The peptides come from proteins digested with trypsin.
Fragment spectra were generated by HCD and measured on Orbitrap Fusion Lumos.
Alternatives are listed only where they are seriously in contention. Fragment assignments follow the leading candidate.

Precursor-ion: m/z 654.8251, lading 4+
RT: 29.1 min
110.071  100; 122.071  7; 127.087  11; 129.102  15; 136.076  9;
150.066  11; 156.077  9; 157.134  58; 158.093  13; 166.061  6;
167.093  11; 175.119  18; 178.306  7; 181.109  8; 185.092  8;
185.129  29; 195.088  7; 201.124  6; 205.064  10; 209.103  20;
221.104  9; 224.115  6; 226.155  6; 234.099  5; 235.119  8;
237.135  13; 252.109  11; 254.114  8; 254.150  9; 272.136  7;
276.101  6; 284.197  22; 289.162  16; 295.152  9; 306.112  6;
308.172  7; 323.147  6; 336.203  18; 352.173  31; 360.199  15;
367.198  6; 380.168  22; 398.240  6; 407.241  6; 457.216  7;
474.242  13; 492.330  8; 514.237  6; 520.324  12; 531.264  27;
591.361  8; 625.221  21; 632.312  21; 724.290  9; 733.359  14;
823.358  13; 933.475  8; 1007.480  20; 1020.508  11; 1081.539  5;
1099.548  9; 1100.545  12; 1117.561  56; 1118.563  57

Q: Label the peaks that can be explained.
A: 175.12 [y1 +R], 289.16 [y3 +GG], 360.20 [y4 +A], 474.24 [y5 +N], 531.26 [y6 +G], 632.31 [y7 +T], 733.36 [y8 +T], 933.48 [y10 +SL], 1020.51 [y11 +S], 1117.56 [y12 +P], 185.13 [b2 +AI], 284.20 [b3 +V], 520.32 [b5 +VH], 591.36 [b6 +A], 1007.48 [b10], 158.09 [y1-NH3], 272.14 [y3-NH3], 457.22 [y5-NH3], 514.24 [y6-NH3], 1099.55 [y12-H2O], 157.13 [a2], 492.33 [a5], 167.09 [int GH-CO], 181.11 [int HA-CO], 185.09 [int PS], 195.09 [int GH], 201.12 [int SL], 209.10 [int HA], 235.12 [int HP], 237.14 [int VH], 252.11 [int GGH], 308.17 [int VHA], 323.15 [int AGGH], 336.20 [int VVH], 407.24 [int VVHA], 110.07 [imm(H)], 1100.55 [y12-H2O 13C], 1118.56 [y12 13C]

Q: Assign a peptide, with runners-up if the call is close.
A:
1. AIVVHAGEDDLGAGGHPSSLTTGNAGGR | 0.99

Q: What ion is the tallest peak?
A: The peak at m/z 110.071 is assigned to imm(H), which represents the immonium ion of histidine.